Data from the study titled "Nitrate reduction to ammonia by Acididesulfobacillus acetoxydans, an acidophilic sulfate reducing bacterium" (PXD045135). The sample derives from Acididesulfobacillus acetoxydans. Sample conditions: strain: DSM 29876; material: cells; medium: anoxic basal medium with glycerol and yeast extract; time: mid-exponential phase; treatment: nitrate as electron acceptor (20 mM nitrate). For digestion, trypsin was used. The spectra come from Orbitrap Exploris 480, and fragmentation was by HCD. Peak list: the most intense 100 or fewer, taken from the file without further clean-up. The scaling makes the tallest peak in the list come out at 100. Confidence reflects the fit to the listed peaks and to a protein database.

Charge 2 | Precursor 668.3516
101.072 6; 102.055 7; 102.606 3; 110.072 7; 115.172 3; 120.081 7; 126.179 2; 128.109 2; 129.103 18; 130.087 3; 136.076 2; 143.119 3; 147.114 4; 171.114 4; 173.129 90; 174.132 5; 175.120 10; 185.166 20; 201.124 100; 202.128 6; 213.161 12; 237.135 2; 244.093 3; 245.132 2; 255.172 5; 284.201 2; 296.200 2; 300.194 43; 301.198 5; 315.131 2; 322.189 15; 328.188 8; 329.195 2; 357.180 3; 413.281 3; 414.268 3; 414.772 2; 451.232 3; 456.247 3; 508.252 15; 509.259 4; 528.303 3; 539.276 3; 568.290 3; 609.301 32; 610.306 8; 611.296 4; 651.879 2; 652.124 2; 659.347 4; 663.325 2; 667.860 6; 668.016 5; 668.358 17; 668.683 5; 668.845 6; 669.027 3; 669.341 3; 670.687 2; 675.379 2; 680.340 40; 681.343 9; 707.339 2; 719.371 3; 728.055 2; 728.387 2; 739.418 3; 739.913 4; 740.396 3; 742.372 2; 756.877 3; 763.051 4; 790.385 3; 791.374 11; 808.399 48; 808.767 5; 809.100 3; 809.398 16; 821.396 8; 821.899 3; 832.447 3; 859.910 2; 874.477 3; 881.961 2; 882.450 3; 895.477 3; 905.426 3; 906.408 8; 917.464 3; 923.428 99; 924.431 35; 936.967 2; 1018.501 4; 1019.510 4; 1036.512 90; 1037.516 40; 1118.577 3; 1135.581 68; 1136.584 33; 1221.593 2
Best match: TVVLDQATGEFR, very strong, 99%
Modifications: none
Theoretical neutral mass: 1334.6830 Da
Share of listed intensity explained: 81%
Backbone bonds with an ion: 10 of 11
Species: Acididesulfobacillus acetoxydans
Observed mass: 1334.689 Da
Residues whose order the peaks leave open: T1-V2
Assigned peaks:
201.12: b(2)
923.43: y(8)
1036.51: y(9)
173.13: a(2)
1135.58: y(10)
808.40: y(7)
300.19: b(3)
1037.52: y(9) M+1
680.34: y(6)
924.43: y(8) M+1
1136.58: y(10) M+1
609.30: y(5)
185.17: int(VL-CO)
809.40: y(7) M+1
508.25: y(4)
322.19: y(2)
213.16: int(VL)
791.37: y(7)-NH3
175.12: y(1)
681.34: y(6) M+1
610.31: y(5) M+1
328.19: int(VLD)
906.41: y(8)-NH3
120.08: imm. F
102.06: imm. E
202.13: b(2) M+1
101.07: imm. Q
301.20: b(3) M+1
174.13: a(2) M+1
1019.51: y(9)-H2O M+1
1018.50: y(9)-H2O
509.26: y(4) M+1
659.35: parent-H2O^2
790.39: y(7)-H2O
568.29: y(10)^2
456.25: int(VLDQ)
244.09: int(DQ)
357.18: int(LDQ)
528.30: b(5)
413.28: b(4)
451.23: y(3)
315.13: int(DQA)